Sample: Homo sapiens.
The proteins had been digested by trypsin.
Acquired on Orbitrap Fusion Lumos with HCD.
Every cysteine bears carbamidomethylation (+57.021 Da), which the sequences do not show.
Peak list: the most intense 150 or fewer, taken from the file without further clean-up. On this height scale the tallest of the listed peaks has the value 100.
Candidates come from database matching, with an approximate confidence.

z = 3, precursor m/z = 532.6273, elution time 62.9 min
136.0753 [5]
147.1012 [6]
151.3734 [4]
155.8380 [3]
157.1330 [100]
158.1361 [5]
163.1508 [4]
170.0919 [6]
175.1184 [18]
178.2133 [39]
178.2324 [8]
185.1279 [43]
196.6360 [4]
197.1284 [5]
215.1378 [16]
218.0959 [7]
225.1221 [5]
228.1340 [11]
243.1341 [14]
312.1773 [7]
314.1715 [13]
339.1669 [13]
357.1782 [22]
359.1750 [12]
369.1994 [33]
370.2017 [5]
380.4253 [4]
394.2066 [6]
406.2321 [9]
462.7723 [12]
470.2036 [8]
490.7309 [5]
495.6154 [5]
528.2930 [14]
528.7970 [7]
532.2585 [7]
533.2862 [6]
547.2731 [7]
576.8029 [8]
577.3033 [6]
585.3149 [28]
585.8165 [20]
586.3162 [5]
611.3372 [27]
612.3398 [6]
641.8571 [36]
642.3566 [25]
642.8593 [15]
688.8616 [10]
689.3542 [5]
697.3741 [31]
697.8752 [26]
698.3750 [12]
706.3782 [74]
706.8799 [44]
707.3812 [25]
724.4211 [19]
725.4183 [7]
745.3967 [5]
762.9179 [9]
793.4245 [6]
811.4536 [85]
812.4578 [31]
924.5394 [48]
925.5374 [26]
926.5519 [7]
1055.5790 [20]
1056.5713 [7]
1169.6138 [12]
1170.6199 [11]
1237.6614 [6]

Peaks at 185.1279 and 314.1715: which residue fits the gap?
Gap: 129.0436 | Match: glutamate (E) | Residue mass: 129.0426

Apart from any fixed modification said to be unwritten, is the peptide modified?
Yes, this peptide has a diglycine remnant of ubiquitin on K10.

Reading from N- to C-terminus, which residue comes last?
R, that is, arginine.

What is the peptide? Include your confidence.
1) ALELNMLSLK[+114.0429]GHR	firm, 99%

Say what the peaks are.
{"157.13": "a2", "158.14": "a2 13C", "175.12": "y1", "185.13": "b2", "215.14": "internal-LE-CO", "225.12": "internal-LE-H2O", "228.13": "internal-LN", "243.13": "internal-LE", "312.18": "y2", "314.17": "b3", "339.17": "internal-ELN-H2O", "357.18": "internal-ELN", "359.18": "internal-LNM", "369.20": "y3", "370.20": "y3 13C", "406.23": "y6²⁺", "462.77": "y7²⁺", "528.29": "y8²⁺", "528.80": "y8²⁺ 13C", "576.80": "y9-NH3²⁺", "577.30": "y9-NH3²⁺ 13C", "585.31": "y9²⁺", "585.82": "y9²⁺ 13C", "586.32": "y9²⁺ 13C2", "611.34": "y4", "612.34": "y4 13C", "641.86": "y10²⁺", "642.36": "y10²⁺ 13C", "642.86": "y10²⁺ 13C2", "697.37": "y11-H2O²⁺", "697.88": "y11-H2O²⁺ 13C", "698.38": "y11-H2O²⁺ 13C2", "706.38": "y11²⁺", "706.88": "y11²⁺ 13C", "707.38": "y11²⁺ 13C2", "724.42": "y5", "725.42": "y5 13C", "762.92": "y12²⁺", "811.45": "y6", "812.46": "y6 13C", "924.54": "y7", "925.54": "y7 13C", "1055.58": "y8", "1169.61": "y9", "1170.62": "y9 13C"}